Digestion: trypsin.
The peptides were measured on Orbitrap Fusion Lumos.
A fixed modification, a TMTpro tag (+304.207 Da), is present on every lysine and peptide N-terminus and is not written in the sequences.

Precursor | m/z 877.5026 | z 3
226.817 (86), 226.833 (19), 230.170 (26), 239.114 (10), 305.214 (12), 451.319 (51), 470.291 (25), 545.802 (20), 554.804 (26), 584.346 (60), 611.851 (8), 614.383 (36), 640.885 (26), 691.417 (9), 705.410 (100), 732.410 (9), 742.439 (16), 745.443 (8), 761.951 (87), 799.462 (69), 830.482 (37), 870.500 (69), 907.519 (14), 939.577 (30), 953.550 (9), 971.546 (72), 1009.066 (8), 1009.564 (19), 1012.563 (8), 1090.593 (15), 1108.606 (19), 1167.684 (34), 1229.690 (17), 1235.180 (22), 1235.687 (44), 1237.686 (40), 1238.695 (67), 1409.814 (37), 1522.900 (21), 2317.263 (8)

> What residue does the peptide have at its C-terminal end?
K, that is, lysine.

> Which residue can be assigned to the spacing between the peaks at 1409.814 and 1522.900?
A residue mass of 113.084, that of leucine or isoleucine (L/I), matches the observed gap of 113.086.

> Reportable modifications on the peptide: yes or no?
None to report.

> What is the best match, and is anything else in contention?
SKDIDIELHTAGQYK, 99%

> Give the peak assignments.
451.319 is y1; 614.383 is y2; 742.439 is y3; 799.462 is y4; 870.500 is y5; 971.546 is y6; 1108.606 is y7; 554.804 is y7^2; 732.410 is y10^2; 939.577 is b3; 470.291 is b3^2; 1167.684 is b5; 584.346 is b5^2; 640.885 is b6^2; 1409.814 is b7; 705.410 is b7^2; 1522.900 is b8; 761.951 is b8^2; 830.482 is b9^2; 1009.066 is b13^2; 1090.593 is b14^2; 545.802 is y7-H2O^2; 907.519 is b11-H2O^2; 239.114 is int(HT); 305.214 is tag ion; 1009.564 is b13^2 isotope